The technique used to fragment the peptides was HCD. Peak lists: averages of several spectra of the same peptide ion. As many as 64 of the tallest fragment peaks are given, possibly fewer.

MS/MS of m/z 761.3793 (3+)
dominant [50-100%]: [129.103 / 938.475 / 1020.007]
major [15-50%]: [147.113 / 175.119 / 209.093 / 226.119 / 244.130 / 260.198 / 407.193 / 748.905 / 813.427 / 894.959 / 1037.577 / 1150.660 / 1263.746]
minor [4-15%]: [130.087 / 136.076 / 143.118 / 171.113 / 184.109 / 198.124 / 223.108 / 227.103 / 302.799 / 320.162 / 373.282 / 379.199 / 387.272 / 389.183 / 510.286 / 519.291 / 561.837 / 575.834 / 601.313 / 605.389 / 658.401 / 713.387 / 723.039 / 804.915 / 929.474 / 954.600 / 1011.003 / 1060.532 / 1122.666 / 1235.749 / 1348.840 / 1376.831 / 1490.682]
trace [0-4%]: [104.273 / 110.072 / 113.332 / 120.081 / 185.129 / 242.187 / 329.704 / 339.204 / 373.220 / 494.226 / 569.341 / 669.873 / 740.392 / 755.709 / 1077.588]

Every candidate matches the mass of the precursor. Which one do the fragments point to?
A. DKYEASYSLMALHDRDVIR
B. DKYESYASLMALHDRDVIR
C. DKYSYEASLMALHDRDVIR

Which one? C, DKYSYEASLMALHDRDVIR.

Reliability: 99%
Assigned peaks: 110.072 -> imm. H, 136.076 -> imm. Y, 175.119 -> y1, 185.129 -> int AL, 226.119 -> b2-H2O, 227.103 -> b2-NH3, 244.130 -> b2, 329.704 -> y5^2, 379.199 -> a3, 387.272 -> y3, 389.183 -> b3-H2O, 407.193 -> b3, 494.226 -> b4, 658.401 -> y5, 669.873 -> y11^2, 713.387 -> y12^2, 723.039 -> y18^3, 740.392 -> y13-NH3^2, 748.905 -> y13^2, 755.709 -> parent-NH3^3, 804.915 -> y14-NH3^2, 813.427 -> y14^2, 894.959 -> y15^2, 929.474 -> y16-H2O^2, 938.475 -> y16^2, 1011.003 -> y17-H2O^2, 1020.007 -> y17^2, 1077.588 -> y9-NH3